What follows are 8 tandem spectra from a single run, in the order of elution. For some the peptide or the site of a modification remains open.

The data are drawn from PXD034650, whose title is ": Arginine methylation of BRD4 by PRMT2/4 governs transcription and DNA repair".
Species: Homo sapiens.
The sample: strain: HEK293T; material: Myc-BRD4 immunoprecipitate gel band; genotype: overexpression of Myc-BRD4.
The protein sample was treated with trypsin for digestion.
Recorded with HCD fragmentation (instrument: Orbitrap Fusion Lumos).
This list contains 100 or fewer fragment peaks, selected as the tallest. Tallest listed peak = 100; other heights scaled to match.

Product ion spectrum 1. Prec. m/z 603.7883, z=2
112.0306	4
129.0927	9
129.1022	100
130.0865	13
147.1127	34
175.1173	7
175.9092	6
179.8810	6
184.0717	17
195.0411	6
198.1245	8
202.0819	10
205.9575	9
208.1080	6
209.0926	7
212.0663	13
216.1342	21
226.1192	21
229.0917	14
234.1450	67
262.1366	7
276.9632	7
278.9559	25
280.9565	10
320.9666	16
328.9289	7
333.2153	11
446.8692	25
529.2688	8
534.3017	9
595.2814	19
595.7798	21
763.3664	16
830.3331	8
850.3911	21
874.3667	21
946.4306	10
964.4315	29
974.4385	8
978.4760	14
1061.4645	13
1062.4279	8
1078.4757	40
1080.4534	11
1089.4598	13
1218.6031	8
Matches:
* KNNSS[+27.9949]NSNVSK - 0.40
* KNNSSNS[+27.9949]NVSK - 0.40
* KNNS[+27.9949]SNSNVSK - 0.05
Annotation (best match): 129.1022 y(1)-H2O, 234.1450 y(2), 1078.4757 y(10), 147.1127 y(1), 964.4315 y(9), 216.1342 y(2)-H2O, 850.3911 y(8), 226.1192 b(2)-NH3, 595.7798 precursor-NH3 2+ iso1, 874.3667 b(8), 595.2814 precursor-NH3 2+, 184.0717 internal NS-H2O, 763.3664 y(7), 229.0917 internal NN, 130.0865 y(1)-NH3, 333.2153 y(3), 946.4306 y(9)-H2O, 202.0819 internal NS

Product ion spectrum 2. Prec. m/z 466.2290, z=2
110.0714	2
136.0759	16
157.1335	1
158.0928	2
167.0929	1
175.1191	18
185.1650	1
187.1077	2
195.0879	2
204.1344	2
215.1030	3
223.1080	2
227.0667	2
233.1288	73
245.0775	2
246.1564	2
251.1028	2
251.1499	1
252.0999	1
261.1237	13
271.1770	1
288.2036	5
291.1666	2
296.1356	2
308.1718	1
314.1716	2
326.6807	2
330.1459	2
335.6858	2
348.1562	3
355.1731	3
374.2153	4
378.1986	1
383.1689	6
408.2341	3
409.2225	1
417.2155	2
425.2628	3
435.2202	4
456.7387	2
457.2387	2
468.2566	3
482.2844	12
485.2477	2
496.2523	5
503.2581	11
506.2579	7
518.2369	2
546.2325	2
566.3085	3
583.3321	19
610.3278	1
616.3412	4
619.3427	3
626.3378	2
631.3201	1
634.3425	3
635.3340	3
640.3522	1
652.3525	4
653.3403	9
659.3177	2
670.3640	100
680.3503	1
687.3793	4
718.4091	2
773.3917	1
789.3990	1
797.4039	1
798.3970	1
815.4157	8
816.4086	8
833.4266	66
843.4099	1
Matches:
* EDALEQAR - 0.90
Annotation: 175.1191 y(1), 503.2581 y(4), 374.2153 y(3), 616.3412 y(5), 687.3793 y(6), 314.1716 internal ALE, 158.0928 y(1)-NH3, 485.2477 y(4)-H2O, 245.0775 b(2), 246.1564 y(2), 227.0667 b(2)-H2O

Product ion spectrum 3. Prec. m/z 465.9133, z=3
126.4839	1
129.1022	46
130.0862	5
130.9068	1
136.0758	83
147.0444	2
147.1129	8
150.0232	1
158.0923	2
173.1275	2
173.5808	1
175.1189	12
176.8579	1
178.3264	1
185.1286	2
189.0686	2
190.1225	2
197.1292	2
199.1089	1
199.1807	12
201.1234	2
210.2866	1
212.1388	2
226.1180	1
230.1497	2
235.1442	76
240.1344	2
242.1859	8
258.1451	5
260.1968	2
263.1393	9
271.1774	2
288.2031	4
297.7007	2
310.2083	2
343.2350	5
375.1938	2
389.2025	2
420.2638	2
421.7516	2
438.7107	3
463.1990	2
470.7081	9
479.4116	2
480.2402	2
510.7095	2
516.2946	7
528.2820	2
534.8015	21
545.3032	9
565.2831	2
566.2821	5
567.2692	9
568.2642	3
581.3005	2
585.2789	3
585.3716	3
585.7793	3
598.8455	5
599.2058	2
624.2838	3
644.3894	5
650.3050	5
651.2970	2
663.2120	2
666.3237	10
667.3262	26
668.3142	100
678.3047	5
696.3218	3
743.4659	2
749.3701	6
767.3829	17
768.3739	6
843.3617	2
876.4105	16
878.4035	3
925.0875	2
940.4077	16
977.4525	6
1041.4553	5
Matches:
* IIKTPM[+15.9949]DM[+31.9898]GTIK - 0.40
Annotation: 129.1022 y(1)-H2O, 876.4105 y(8)-CH4SO, 940.4077 y(8), 199.1807 a(2), 470.7081 y(8) 2+, 242.1859 y(2)-H2O, 147.1129 y(1), 977.4525 y(9)-CH4SO, 1041.4553 y(9), 343.2350 y(3)-H2O, 130.0862 y(1)-NH3, 678.3047 y(6)-H2O, 438.7107 y(8)-CH4SO 2+, 696.3218 y(6), 585.7793 y(10) 2+ iso1, 585.2789 y(10) 2+, 843.3617 y(7), 201.1234 y(4)-NH3 2+, 260.1968 y(2), 581.3005 y(5)

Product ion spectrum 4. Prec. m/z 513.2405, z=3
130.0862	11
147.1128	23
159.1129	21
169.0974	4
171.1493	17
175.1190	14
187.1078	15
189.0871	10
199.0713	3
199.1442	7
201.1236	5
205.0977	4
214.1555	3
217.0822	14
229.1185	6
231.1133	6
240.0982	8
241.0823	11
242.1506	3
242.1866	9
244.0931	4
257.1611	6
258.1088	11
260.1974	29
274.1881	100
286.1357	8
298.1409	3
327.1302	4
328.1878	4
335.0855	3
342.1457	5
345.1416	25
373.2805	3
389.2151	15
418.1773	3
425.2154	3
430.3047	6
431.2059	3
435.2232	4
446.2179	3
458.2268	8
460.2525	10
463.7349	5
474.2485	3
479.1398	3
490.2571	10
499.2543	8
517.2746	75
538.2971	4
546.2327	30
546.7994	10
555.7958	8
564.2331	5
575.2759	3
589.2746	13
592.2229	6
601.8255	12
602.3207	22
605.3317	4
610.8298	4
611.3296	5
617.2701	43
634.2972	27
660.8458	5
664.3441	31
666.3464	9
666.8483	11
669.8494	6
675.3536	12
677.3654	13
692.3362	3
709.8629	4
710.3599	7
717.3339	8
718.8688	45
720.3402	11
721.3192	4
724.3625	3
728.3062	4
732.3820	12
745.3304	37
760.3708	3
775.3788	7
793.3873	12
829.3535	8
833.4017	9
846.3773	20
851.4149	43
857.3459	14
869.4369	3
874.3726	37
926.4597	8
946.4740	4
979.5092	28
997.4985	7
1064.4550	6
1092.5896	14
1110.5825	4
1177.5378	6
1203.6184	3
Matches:
* EYRD[-18.0106]AQEFGADVR - 0.50
* E[-18.0106]YRDAQEFGADVR - 0.30
Annotation (best match): 274.1881 y(2), 517.2746 y(5), 617.2701 b(5), 874.3726 b(7), 745.3304 b(6), 664.3441 y(6), 546.2327 b(4), 846.3773 a(7), 389.2151 y(3), 175.1190 y(1), 857.3459 b(7)-NH3, 589.2746 a(5), 793.3873 y(7), 460.2525 y(4), 717.3339 a(6), 775.3788 y(7)-H2O, 257.1611 y(2)-NH3, 244.0931 internal GAD, 728.3062 b(6)-NH3, 431.2059 b(3)-H2O

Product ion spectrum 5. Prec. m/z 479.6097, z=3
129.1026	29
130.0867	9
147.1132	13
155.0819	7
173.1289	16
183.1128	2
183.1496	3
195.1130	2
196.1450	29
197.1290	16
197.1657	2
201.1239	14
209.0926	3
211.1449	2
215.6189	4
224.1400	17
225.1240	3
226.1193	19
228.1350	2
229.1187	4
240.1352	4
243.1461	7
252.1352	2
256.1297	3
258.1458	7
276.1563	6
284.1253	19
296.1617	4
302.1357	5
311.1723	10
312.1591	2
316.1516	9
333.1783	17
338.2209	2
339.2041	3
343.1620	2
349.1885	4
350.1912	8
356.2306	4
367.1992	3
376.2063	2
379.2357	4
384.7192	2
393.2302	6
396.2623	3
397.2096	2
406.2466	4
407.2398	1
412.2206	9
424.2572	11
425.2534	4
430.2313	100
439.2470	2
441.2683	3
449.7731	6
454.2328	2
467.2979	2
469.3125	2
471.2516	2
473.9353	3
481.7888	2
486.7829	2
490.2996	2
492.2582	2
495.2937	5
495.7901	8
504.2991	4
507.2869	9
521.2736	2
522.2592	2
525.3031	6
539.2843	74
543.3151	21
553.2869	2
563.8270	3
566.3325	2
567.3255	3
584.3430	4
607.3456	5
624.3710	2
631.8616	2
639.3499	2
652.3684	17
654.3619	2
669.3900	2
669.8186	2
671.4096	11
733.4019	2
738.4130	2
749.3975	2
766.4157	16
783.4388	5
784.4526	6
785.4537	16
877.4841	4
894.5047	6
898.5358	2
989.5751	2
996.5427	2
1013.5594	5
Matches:
* QLS[-18.0106]LDINKLPGEK - 0.80
Annotation: 430.2313 y(4), 539.2843 b(5), 129.1026 y(1)-H2O, 543.3151 y(5), 284.1253 internal PGE, 224.1400 b(2)-H2O, 333.1783 y(3), 652.3684 b(6), 766.4157 b(7), 785.4537 y(7), 201.1239 internal LD-CO, 147.1132 y(1), 671.4096 y(6), 424.2572 b(4), 311.1723 b(3), 130.0867 y(1)-NH3, 507.2869 y(9) 2+, 412.2206 y(4)-H2O, 316.1516 y(3)-NH3, 495.7901 b(9)-NH3 2+, 243.1461 internal NK, 258.1458 y(2)-H2O, 155.0819 internal PG, 393.2302 y(7) 2+, 894.5047 b(8), 449.7731 y(8) 2+, 276.1563 y(2), 525.3031 y(5)-H2O, 495.2937 b(9)-H2O 2+, 1013.5594 y(9), 504.2991 b(9) 2+, 406.2466 b(4)-H2O, 215.6189 y(4) 2+, 356.2306 internal INK, 229.1187 internal LD, 877.4841 b(8)-NH3, 396.2623 a(4), 183.1496 internal LP-CO, 473.9353 precursor-NH3 3+, 225.1240 b(2)-NH3, 563.8270 y(10) 2+, 343.1620 internal DIN, 996.5427 y(9)-NH3, 228.1350 internal IN, 624.3710 a(6), 522.2592 b(5)-NH3, 738.4130 a(7), 898.5358 y(8), 439.2470 b(8)-NH3 2+, 211.1449 internal LP, 397.2096 internal LPGE, 521.2736 b(5)-H2O, 469.3125 internal INKL, 183.1128 internal LS[-18.0106], 989.5751 b(9)-H2O, 384.7192 y(7)-NH3 2+

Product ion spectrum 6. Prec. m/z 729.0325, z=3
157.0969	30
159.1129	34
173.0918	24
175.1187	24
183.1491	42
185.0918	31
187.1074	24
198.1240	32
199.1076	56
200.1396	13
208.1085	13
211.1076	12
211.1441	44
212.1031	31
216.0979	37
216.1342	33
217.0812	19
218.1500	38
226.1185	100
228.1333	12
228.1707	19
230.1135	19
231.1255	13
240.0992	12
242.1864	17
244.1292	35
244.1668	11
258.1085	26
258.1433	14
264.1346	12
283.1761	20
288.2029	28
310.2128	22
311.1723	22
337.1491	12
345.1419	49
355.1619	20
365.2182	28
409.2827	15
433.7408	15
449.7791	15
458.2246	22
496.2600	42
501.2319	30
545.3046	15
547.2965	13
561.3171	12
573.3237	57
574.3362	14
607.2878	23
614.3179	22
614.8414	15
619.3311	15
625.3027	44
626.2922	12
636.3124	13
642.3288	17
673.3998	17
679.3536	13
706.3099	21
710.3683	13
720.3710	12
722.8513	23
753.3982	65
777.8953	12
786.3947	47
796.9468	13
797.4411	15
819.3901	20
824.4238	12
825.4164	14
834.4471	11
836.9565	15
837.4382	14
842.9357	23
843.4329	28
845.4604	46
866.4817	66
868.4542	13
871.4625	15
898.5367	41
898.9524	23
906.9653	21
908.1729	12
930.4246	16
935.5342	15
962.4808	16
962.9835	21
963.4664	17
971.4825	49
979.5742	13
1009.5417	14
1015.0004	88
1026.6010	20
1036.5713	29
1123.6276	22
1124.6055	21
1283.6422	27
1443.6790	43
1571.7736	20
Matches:
* [+57.0215]-VSEQLKC[+57.0215]C[+57.0215]SGILKEMFAK - 0.85
Annotation: 226.1185 b(2)-H2O, 1015.0004 y(17) 2+, 866.4817 y(7), 753.3982 y(6), 971.4825 y(16) 2+, 345.1419 internal SEQ, 786.3947 y(13) 2+, 625.3027 y(5), 1443.6790 y(12), 496.2600 y(4), 218.1500 y(2), 244.1292 b(2), 216.1342 a(2), 157.0969 b(1), 501.2319 b(4), 365.2182 y(3), 843.4329 y(14) 2+ iso1, 1283.6422 y(11), 258.1085 internal EQ, 607.2878 y(5)-H2O, 842.9357 y(14) 2+, 614.3179 b(5), 1123.6276 y(10), 458.2246 internal SEQL, 906.9653 y(15) 2+, 962.9835 y(16)-H2O 2+ iso1, 1571.7736 y(13), 355.1619 b(3)-H2O, 230.1135 internal EQ-CO, 217.0812 internal SE, 242.1864 internal LK, 642.3288 y(11) 2+, 962.4808 y(16)-H2O 2+, 433.7408 y(7) 2+, 258.1433 internal KE, 200.1396 y(2)-H2O, 979.5742 y(8), 240.0992 internal EQ-H2O

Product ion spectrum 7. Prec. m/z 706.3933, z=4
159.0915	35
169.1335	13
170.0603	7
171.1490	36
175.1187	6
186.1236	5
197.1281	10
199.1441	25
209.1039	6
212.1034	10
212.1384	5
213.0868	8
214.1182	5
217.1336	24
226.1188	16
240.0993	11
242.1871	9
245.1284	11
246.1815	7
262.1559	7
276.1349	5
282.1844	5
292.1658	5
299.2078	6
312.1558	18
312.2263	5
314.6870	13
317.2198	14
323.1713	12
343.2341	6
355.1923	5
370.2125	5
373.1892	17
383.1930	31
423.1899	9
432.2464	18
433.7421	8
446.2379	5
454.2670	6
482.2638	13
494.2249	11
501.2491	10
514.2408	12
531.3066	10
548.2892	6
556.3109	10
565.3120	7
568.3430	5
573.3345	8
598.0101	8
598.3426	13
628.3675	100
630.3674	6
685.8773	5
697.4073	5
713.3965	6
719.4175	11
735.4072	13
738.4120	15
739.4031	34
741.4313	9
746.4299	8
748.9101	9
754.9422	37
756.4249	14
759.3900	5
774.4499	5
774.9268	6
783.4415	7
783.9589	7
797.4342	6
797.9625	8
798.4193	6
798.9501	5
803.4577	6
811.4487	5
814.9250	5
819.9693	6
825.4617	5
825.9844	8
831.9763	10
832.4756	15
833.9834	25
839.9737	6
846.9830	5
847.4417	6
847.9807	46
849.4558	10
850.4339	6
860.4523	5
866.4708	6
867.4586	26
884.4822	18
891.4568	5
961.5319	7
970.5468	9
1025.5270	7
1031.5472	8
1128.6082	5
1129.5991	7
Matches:
* VVLKTLWKH[+57.0215]QFAWPFQQPVDAVK - 0.25
* VVLKTLWK[+57.0215]HQFAWPFQQPVDAVK - 0.25
* VVLK[+57.0215]TLWKHQFAWPFQQPVDAVK - 0.20
Annotation (best match): 628.3675 y(6), 847.9807 b(13) 2+, 754.9422 b(12) 2+, 171.1490 a(2), 159.0915 Imm-W, 739.4031 y(7)-NH3, 383.1930 internal PVDA, 867.4586 y(8)-NH3, 199.1441 b(2), 217.1336 internal PF-CO, 312.1558 internal PVD, 432.2464 y(4), 884.4822 y(8), 373.1892 internal PFQ, 226.1188 internal QP, 738.4120 y(7)-H2O, 317.2198 y(3), 756.4249 y(7), 314.6870 y(6) 2+, 598.3426 b(14) 3+ iso1, 169.1335 internal PV-CO, 482.2638 internal PVDAV, 719.4175 b(11) 2+, 245.1284 internal PF, 197.1281 internal PV, 501.2491 internal PFQQ, 531.3066 y(5), 242.1871 internal LK, 746.4299 b(12)-NH3 2+, 433.7421 y(8)-H2O 2+, 598.0101 b(14) 3+, 1031.5472 y(9), 246.1815 y(2), 961.5319 b(15)-NH3 2+, 343.2341 internal LKT, 866.4708 y(8)-H2O, 299.2078 y(3)-H2O, 312.2263 b(3), 1128.6082 y(10), 276.1349 internal QF

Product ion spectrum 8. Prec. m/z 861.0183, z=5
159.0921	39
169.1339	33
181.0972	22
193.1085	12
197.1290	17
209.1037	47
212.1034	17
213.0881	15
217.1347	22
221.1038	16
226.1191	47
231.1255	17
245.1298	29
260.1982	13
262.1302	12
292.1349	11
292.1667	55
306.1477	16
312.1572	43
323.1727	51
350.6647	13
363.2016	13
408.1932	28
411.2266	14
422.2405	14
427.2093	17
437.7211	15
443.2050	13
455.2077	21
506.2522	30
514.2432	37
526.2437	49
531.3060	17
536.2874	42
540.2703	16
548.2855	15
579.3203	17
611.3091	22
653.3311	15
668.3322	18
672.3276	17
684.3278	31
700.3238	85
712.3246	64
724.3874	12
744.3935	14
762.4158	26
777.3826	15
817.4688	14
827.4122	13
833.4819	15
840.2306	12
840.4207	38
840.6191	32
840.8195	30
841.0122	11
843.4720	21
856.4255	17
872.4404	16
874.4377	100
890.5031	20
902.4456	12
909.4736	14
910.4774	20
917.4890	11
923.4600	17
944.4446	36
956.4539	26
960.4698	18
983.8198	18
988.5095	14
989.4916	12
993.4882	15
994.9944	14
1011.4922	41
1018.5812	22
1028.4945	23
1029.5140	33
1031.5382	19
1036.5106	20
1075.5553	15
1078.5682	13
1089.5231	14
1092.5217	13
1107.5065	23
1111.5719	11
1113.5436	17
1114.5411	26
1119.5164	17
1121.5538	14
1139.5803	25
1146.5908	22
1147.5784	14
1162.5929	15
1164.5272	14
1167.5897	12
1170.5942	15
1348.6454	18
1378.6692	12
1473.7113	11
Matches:
* HAAYAWPFYKPVDAEALELHDY[+79.9663]HDIIKHPMDLSTVK - 0.45
Annotation: 700.3238 b(6), 209.1037 b(2), 159.0921 Imm-W, 514.2432 b(5), 944.4446 b(8), 1107.5065 b(9), 672.3276 a(6), 1121.5538 y(18) 2+, 350.6647 b(6) 2+, 443.2050 b(4), 262.1302 b(3)-H2O